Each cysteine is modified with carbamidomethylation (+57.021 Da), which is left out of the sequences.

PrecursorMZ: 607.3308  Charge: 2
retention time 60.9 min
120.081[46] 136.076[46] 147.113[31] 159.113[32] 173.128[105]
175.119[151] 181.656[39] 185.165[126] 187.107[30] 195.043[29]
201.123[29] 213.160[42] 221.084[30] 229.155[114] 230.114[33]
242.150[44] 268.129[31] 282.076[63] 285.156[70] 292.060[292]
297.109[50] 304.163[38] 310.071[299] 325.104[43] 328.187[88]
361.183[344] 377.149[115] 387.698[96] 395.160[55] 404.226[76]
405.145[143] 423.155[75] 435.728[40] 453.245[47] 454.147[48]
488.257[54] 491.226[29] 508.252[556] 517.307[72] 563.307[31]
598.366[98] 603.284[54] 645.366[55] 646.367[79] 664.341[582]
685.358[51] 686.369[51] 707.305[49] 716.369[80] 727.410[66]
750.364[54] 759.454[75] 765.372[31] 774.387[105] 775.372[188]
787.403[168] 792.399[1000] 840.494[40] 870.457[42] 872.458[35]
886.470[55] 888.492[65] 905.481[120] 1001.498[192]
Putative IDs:
#1 LVDVALDNGAAR (90%)
PTMs: none | Chemical formula: C51H88N16O18 | Mass error: +0.7 ppm | Explained intensity: 14% | Bond coverage: 7 of 11 | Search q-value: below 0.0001 | Protein: Probable conserved membrane protein (Rv2609c, I6YDV4) | Residues: 331-342 | Species: Mycobacterium tuberculosis | Precursor neutral mass: 1212.647 Da | Order not fixed by the main ion series: L1-V2, N8-A11
Fragment annotation: [(175.119, "y(1)"), (185.165, "a(2)"), (213.160, "b(2)"), (328.187, "b(3)"), (488.257, "y(5)"), (603.284, "y(6)"), (716.369, "y(7)"), (787.403, "y(8)"), (886.470, "y(9)"), (1001.498, "y(10)")]

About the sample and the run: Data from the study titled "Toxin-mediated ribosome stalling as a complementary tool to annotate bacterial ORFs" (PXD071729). In terms of species, the sample is from Mycobacterium tuberculosis H37Rv. The protease used was trypsin. Instrument: Orbitrap Eclipse.